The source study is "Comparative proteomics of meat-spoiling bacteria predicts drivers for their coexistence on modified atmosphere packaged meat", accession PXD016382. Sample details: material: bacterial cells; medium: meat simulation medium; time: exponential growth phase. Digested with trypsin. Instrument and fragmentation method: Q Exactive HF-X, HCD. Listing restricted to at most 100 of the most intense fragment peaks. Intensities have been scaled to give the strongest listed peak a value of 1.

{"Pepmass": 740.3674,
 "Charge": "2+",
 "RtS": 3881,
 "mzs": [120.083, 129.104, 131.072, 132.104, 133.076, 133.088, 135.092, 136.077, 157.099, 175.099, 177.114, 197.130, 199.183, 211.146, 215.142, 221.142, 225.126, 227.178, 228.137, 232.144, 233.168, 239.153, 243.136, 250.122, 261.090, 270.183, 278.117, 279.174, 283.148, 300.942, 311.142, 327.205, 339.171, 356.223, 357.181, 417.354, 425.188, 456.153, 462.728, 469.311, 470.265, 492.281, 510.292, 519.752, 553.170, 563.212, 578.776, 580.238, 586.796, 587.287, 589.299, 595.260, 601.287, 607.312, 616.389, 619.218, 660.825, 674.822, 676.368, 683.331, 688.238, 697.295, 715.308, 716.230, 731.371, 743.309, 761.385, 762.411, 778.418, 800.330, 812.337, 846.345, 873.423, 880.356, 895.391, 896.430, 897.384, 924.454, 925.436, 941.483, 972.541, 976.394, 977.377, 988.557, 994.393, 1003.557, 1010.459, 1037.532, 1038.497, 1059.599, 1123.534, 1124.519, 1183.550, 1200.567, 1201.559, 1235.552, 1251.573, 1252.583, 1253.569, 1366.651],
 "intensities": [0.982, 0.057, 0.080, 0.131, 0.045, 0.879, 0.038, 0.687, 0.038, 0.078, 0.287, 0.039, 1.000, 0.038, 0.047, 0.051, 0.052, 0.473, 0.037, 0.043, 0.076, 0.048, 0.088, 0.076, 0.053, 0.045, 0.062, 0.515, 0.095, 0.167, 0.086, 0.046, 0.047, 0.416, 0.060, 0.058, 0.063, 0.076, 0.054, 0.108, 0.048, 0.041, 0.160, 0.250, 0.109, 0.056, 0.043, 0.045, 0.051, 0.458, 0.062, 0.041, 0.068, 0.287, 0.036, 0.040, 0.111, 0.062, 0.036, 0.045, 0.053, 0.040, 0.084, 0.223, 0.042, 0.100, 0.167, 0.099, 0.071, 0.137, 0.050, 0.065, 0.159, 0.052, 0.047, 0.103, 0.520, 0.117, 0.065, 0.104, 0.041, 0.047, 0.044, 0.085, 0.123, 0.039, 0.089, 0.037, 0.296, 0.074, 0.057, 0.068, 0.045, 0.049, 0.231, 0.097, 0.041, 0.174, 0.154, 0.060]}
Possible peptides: none found